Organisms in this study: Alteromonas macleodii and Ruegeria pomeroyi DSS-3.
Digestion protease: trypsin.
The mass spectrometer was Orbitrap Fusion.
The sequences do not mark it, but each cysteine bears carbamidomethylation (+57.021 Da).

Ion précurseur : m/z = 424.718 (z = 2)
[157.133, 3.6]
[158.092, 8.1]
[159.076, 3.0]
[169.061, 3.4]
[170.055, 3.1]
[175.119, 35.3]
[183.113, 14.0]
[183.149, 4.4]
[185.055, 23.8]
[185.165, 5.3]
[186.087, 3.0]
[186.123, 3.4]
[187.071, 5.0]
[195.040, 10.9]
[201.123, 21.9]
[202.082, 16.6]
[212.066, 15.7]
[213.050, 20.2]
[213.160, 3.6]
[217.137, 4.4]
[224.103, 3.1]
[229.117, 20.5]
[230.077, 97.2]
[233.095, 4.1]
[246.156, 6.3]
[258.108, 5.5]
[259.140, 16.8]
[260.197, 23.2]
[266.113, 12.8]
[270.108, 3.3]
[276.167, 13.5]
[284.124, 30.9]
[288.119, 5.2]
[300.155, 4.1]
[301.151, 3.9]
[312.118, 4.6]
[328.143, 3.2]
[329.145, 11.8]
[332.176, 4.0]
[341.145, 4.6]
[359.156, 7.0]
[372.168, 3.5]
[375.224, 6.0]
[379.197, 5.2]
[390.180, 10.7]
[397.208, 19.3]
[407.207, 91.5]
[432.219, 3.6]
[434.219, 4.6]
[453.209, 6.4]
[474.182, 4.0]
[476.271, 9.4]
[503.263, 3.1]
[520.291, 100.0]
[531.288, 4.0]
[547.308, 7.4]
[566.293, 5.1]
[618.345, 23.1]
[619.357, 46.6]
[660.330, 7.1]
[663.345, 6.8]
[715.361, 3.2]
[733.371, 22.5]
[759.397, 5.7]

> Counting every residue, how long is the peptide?
The peptide is 7 residues long.

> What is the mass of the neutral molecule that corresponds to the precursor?
Taking the proton mass 1.00728 off the m/z and then multiplying by 2 gives 847.421 Da.

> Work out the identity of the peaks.
158.092,y1-NH3
175.119,y1
185.165,internal VI-CO
202.082,a2
212.066,b2-H2O
213.050,b2-NH3
213.160,internal VI
230.077,b2
233.095,internal MT
259.140,y2-NH3
276.167,y2
301.151,a3
312.118,b3-NH3
329.145,b3
390.180,y3-NH3
407.207,y3
503.263,y4-NH3
520.291,y4
619.357,y5

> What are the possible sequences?
DNVIMTR (99%)
Likely also present: LDAATDLK, charge 2, m/z 423.73; its peaks: b2 229.117, y2 260.197, b3 300.155, y3 375.224, y4 476.271, y5 547.308, y6 618.345, y7 733.371